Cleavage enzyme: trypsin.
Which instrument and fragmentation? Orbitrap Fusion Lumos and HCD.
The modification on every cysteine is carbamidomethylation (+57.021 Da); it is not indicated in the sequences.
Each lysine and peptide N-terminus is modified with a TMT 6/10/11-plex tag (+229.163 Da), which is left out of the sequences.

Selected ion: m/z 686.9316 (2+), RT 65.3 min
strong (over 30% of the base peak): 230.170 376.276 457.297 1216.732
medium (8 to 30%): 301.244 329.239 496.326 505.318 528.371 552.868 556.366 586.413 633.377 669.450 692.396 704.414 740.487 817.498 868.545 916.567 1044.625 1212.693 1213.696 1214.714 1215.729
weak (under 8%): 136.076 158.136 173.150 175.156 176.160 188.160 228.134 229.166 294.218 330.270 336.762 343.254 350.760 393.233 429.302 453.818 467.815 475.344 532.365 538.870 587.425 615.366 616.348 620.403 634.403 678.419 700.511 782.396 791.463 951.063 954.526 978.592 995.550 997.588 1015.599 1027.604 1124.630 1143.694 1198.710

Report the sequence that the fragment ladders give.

The precursor ion at m/z 686.9316 carries charge 2+, so its neutral mass is 1371.849 Da.

In the y series, reading runs from the C-terminus and begins at water plus a proton (19.018):
y1 376.276: +357.258 = K(+229.16)
y2 505.318: +129.042 = E
y3 633.377: +128.059 = Q
y4 704.414: +71.037 = A
y5 817.498: +113.084 = L/I
y6 916.567: +99.069 = V
y7 1044.625: +128.058 = Q
Last y ion to MH+: 328.23 = V with the terminal +229.16

b ladder as read from the N-terminus, with a proton (1.007) as the base:
b1 329.239: +328.232 = V with the terminal +229.16
b2 457.297: +128.058 = Q
b3 556.366: +99.069 = V
b4 669.450: +113.084 = L/I
b5 740.487: +71.037 = A
b6 868.545: +128.058 = Q
b7 997.588: +129.043 = E
Taking water and the last b ion from MH+ leaves 357.26 = K(+229.16)

Match: VQVLAQEK, calculated mass 1371.849 Da. Caveat: nothing in these steps tells L from I.

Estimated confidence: 99%
Peak labels: 228.134 = internal-QV; 230.170 = intact tag; 301.244 = a(1); 329.239 = b(1); 376.276 = y(1); 429.302 = a(2); 457.297 = b(2); 505.318 = y(2); 528.371 = a(3); 556.366 = b(3); 615.366 = y(3)-H2O; 616.348 = y(3)-NH3; 633.377 = y(3); 669.450 = b(4); 678.419 = p-NH3++; 704.414 = y(4); 740.487 = b(5); 817.498 = y(5); 868.545 = b(6); 916.567 = y(6); 997.588 = b(7); 1027.604 = y(7)-NH3; 1044.625 = y(7)